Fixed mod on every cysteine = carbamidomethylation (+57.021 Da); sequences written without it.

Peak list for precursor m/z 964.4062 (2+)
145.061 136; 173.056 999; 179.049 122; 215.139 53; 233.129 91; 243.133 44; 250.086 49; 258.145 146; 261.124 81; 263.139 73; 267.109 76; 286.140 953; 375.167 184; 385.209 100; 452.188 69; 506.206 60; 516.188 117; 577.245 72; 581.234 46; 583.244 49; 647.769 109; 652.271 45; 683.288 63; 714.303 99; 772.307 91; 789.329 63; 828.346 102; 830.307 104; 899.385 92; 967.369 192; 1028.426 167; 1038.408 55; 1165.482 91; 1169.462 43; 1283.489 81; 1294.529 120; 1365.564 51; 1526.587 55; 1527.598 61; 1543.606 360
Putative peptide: [+43.0058]-EIVPYNMAHNAEHEAC
Confidence in the match: 99%
Calculated mass: 1926.7989 Da
Precursor mass error: -0.5 ppm
Share of listed intensity explained: 78%
Bonds covered: 10 of 15
From protein: 26S proteasome non-ATPase regulatory subunit 2 (PSMD2, Q13200)
Position in protein: 190-205
Order taken from the database: P4-Y5, N6-M7, N10-E12, H13-E14
Assigned peaks: 145.061 a1, 173.056 b1, 179.049 y1, 233.129 int(PY-CO), 250.086 y2, 258.145 a2, 261.124 int(PY), 267.109 int(EH), 286.140 b2, 375.167 int(PYN), 385.209 b3, 452.188 int(HNAE), 506.206 int(PYNM), 516.188 y4, 577.245 int(PYNMA), 714.303 int(PYNMAH), 772.307 y13(2+), 830.307 y7, 967.369 y8, 1038.408 y9, 1283.489 y11, 1526.587 y13-NH3, 1527.598 y13-NH3 iso1, 1543.606 y13

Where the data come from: Taxon: Homo sapiens. Conditions of this sample: clinical group: histologically normal; time: adult; material: monocytes; extract: basic reversed-phase peptide fractionation; method: basic reversed-phase fractionation, LTQ Orbitrap Elite; fraction: 20. Fragmentation used: HCD.